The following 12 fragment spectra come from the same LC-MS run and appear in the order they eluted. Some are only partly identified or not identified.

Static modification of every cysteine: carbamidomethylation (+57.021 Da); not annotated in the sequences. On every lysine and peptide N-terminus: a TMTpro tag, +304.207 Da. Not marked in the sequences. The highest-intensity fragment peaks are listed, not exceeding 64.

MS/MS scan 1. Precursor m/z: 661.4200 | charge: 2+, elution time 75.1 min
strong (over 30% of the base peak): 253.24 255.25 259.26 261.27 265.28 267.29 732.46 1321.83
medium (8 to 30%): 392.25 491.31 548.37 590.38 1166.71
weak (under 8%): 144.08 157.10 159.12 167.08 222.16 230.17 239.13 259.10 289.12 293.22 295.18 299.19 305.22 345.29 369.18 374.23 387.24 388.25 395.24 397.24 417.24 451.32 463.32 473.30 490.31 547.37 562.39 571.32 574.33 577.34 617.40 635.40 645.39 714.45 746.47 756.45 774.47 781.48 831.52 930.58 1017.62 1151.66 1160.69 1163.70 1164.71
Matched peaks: y1 +K at 451.32, y2 +P at 548.37, y3 +S at 635.40, y4 +P at 732.46, y5 +V at 831.52, y6 +V at 930.58, b1 +S at 392.25, b2 +V at 491.31, b3 +V at 590.38, b5 +PS at 774.47, y4-H2O at 714.45, b2-H2O at 473.30, b5-H2O at 756.45, a2 at 463.32, a3 at 562.39, a5 at 746.47, p at 1321.83
Peptide candidates:
#1 SVVPSPK	99%
Modified residues: only the fixed ones; Precursor mass error: -0.6 ppm; Share of listed intensity explained: 26%; Cleavage: one end was not made by the enzyme

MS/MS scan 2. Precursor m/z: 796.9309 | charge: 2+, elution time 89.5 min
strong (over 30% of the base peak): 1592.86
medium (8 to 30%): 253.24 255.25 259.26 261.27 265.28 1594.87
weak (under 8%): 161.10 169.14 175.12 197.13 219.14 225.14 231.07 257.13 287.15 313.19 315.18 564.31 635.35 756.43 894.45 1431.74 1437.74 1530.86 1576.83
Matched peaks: y1 +R at 175.12, y7 at 756.43, b3 +AGM at 564.31, b4 +A at 635.35, b7 +MAG at 894.45, p at 1592.86
Peptide candidates:
#1 AGMAMAGQSPVLR	90%
Modified residues: only the fixed ones; Precursor mass error: -1.7 ppm; Share of listed intensity explained: 45%; Cleavage: one end was not made by the enzyme

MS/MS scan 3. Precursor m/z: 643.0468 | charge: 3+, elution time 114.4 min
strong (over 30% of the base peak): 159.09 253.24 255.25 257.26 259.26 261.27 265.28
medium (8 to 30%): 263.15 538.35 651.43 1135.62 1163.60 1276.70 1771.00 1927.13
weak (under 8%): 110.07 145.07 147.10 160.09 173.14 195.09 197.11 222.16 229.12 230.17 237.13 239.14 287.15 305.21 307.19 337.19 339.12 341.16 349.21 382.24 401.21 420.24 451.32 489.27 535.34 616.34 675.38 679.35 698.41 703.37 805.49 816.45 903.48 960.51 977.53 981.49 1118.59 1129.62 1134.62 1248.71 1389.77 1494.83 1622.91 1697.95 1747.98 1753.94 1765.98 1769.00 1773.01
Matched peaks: y1 +K at 451.32, y2 +S at 538.35, y3 +L at 651.43, b1 +D at 420.24, b7 at 977.53, b7^2+ at 489.27, b8 +W at 1163.60, b9 +I at 1276.70, b10 +L at 1389.77, b3-NH3 at 616.34, b4-NH3 at 703.37, b5-NH3 at 816.45, b6-NH3 at 903.48, b7-NH3 at 960.51, a8 at 1135.62, a9 at 1248.71, p at 1927.13, imm(W) at 159.09, tag ion at 305.21
Peptide candidates:
#1 DRGSLSGWILSK	85%
Modified residues: only the fixed ones; Precursor mass error: +0.1 ppm; Share of listed intensity explained: 19%; Cleavage: one end was not made by the enzyme

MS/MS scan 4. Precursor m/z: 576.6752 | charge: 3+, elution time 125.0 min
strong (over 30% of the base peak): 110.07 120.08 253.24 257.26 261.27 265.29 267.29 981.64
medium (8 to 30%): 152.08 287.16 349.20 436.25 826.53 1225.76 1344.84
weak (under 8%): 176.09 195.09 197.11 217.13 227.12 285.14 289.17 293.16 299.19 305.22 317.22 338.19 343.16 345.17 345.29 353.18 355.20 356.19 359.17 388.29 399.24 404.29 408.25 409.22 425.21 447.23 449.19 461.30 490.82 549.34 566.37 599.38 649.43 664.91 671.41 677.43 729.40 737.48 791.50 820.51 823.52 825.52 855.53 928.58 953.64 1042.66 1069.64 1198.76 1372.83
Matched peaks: y3 +HSL at 356.19, b1 +M at 436.25, b2 +I at 549.34, b3 +K at 981.64, b5 +PF at 1225.76, b6 +F at 1372.83, a3 at 953.64, a6 at 1344.84, int. KPF at 677.43, imm(H) at 110.07, imm(F) at 120.08
Peptide candidates:
#1 MIKPFFHSL	55%

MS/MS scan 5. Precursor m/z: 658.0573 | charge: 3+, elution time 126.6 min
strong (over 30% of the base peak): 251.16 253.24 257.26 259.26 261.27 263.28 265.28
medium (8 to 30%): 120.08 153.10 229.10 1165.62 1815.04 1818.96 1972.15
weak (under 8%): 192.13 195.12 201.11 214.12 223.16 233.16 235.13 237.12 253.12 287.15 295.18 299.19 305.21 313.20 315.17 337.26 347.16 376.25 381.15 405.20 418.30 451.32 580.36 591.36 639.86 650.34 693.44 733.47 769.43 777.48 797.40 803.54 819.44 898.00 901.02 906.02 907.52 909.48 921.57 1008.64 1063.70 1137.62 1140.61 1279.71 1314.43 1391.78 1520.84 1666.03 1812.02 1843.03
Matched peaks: y1 +K at 451.32, y2 +E at 580.36, y3 +I at 693.44, b7 at 1165.62, b8^2+ +I at 639.86, b9 +I at 1391.78, b10 +E at 1520.84, b2-NH3 at 591.36, b4-NH3 at 819.44, a7 at 1137.62, imm(F) at 120.08
Peptide candidates:
#1 FRPMISEIIEK isolated at M+1	30%

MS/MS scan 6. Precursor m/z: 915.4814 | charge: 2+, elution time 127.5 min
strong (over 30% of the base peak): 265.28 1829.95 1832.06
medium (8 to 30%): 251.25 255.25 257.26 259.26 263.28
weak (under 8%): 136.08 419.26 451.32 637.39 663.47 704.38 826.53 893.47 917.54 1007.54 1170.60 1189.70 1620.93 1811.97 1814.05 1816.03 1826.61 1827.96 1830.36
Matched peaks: y1 +K at 451.32, y2 +W at 637.39, p at 1829.95, imm(Y) at 136.08
Peptide candidates:
#1 MGYGSYMVWK	55%

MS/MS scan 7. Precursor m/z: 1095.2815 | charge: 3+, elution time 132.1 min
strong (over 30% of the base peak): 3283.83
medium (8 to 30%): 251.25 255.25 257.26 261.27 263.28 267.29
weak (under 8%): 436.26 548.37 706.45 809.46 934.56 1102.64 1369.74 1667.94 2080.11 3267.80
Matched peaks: y2 +PK at 548.37, b1 +M at 436.26
Peptide candidates:
#1 MPSFGVSVPGKPTVDASLDVAAPK isolated at M+1	60%

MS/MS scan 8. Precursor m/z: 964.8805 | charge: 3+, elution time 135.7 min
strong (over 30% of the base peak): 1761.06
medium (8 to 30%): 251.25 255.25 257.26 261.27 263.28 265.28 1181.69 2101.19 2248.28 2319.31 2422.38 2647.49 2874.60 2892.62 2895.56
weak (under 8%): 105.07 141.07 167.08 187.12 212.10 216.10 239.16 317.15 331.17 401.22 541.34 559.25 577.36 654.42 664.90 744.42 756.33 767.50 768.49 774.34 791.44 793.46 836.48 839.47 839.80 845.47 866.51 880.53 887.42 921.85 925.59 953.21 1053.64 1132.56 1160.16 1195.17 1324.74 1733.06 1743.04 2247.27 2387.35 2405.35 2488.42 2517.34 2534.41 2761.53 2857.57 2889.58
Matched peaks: y10 at 1132.56, b2 +HV at 541.34, b3 +I at 654.42, b4 +L at 767.50, b6 +GT at 925.59, b7 +Q at 1053.64, b8 +Q at 1181.69, b9^2+ +F at 664.90, b10 +K at 1761.06, b13 +PNE at 2101.19, b14 +F at 2248.28, b15 +A at 2319.31, b15^2+ at 1160.16, b17 +SQ at 2534.41, b18 +I at 2647.49, b19 +N at 2761.53, b10-H2O at 1743.04, b16-NH3^2+ at 1195.17, b17-NH3 at 2517.34, a10 at 1733.06, p at 2892.62, int. SQ at 216.10, int. PNEFA at 559.25
Peptide candidates:
#1 HVILGTQQFKPNEFASQINL	99%
Modified residues: only the fixed ones; Precursor mass error: +1.5 ppm; Share of listed intensity explained: 51%; Source protein: Eukaryotic translation initiation factor 3 subunit D (Eif3d, A0A061IEG5); Location: 463-482; Cleavage: one end was not made by the enzyme

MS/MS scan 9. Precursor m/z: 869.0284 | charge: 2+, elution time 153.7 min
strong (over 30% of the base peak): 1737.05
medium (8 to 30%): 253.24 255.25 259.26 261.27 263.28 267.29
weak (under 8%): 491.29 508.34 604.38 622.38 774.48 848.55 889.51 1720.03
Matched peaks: y2 +GK at 508.34, y3 +N at 622.38, y5 +LI at 848.55, b1 +W at 491.29, b2 +I at 604.38, b4 +GL at 774.48, b5 +D at 889.51, p at 1737.05
Peptide candidates:
#1 WIGLDLINGK	90%
Modified residues: only the fixed ones; Precursor mass error: -3.4 ppm; Share of listed intensity explained: 46%; Source protein: T-complex protein 1 subunit alpha (TCP1, P18279); Location: 485-494

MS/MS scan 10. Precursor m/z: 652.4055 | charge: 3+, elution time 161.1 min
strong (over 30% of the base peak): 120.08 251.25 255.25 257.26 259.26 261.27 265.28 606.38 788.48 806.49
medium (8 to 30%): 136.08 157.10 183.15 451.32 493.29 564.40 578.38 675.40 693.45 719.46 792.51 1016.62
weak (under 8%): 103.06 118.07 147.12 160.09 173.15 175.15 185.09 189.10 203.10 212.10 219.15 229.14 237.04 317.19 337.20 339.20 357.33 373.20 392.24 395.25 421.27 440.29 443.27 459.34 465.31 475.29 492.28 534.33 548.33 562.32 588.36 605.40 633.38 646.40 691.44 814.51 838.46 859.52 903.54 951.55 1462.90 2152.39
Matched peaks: y1 +K at 451.32, y2 +L at 564.40, y3 +E at 693.45, y4 +V at 792.51, b1 +S at 392.24, b2 +T at 493.29, b3 +I at 606.38, b4 +I at 719.46, b5 +S at 806.49, b6 +P at 903.54, b7 +L at 1016.62, b3-H2O at 588.36, b5-H2O at 788.48, a3 at 578.38, p-H2O^3+ at 646.40, imm(F) at 120.08
Peptide candidates:
#1 STIISPLFVELK	99%
Modified residues: only the fixed ones; Precursor mass error: -2.7 ppm; Share of listed intensity explained: 32%; Source protein: Serine/threonine-protein kinase 24 (Stk24, A0A9J7JAB2); Location: 412-423; Cleavage: one end was not made by the enzyme

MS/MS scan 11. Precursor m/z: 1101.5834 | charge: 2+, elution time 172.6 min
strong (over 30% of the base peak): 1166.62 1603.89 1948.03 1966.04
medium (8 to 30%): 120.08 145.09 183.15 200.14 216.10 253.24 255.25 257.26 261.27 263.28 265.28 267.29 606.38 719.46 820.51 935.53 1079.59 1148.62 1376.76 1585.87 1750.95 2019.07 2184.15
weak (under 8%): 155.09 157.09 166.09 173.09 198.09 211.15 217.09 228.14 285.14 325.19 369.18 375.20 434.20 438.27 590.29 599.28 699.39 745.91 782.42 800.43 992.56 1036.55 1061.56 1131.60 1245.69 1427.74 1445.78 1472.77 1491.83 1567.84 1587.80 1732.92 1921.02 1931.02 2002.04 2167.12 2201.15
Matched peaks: y1 +F at 166.09, y5 at 599.28, y9 at 1036.55, b3 +STL at 606.38, b4 +I at 719.46, b5 +T at 820.51, b6 +D at 935.53, b7 +G at 992.56, b8 +S at 1079.59, b9 +S at 1166.62, b11 +PI at 1376.76, b13 +NL at 1603.89, b14 +F at 1750.95, b16 +NT at 1966.04, y4-H2O at 434.20, b9-H2O at 1148.62, b12-H2O at 1472.77, b13-H2O at 1585.87, b16-H2O at 1948.03, b17-H2O at 2019.07, int. TA at 173.09, int. PI-CO at 183.15, int. IN-CO at 200.14, int. PI at 211.15, int. NT at 216.10, int. IN at 228.14, int. PIN at 325.19, int. NLF at 375.20, int. PINL at 438.27, int. PINLFN at 699.39, imm(F) at 120.08
Peptide candidates:
#1 STLITDGSSPINLFNTAF	99%
Modified residues: only the fixed ones; Precursor mass error: -0.8 ppm; Share of listed intensity explained: 63%; Cleavage: one end was not made by the enzyme

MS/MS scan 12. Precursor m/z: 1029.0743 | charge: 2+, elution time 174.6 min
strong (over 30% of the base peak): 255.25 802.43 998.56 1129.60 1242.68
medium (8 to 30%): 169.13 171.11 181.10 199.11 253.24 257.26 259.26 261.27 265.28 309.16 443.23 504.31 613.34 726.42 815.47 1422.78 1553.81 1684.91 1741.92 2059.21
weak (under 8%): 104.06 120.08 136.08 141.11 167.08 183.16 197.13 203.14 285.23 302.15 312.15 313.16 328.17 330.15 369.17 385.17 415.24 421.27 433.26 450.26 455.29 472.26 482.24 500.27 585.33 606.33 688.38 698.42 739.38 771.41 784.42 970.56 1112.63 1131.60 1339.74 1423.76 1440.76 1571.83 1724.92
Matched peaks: y2 +LA at 203.14, y8 at 815.47, y15 at 1553.81, b2 +AQ at 504.31, b4 +PS at 688.38, b5 +N at 802.43, b7 +PV at 998.56, b8 +M at 1129.60, b9 +L at 1242.68, b10 +P at 1339.74, b12 +TM at 1571.83, b13 +I at 1684.91, b14 +G at 1741.92, b5-H2O at 784.42, b11-H2O at 1422.78, b11-NH3 at 1423.76, b14-NH3 at 1724.92, a7 at 970.56, int. PV-CO at 169.13, int. IG at 171.11, int. PV at 197.13, int. MIG at 302.15, int. PVM at 328.17, int. PTM at 330.15, int. MIGL at 415.24, int. MLPT at 443.23, int. PTMIGL at 613.34
Peptide candidates:
#1 AQPSNPVMLPTMIGLLA	99%
Modified residues: only the fixed ones; Precursor mass error: -2.2 ppm; Share of listed intensity explained: 61%; Source protein: D-3-phosphoglycerate dehydrogenase (Phgdh, G3HP75); Location: 470-486; Cleavage: one end was not made by the enzyme

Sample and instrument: Material from Cricetulus griseus was analysed. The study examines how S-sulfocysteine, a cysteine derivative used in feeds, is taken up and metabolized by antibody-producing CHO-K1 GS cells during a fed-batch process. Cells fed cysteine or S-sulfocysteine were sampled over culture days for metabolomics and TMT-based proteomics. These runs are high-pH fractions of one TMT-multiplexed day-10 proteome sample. Sample details: run type: fraction series; strain: CHO-K1 GS; material: cells; extract: tryptic peptides, high pH reversed-phase fraction; fraction: fraction 4. The protease here was trypsin. Mass spectrometer: timsTOF Pro.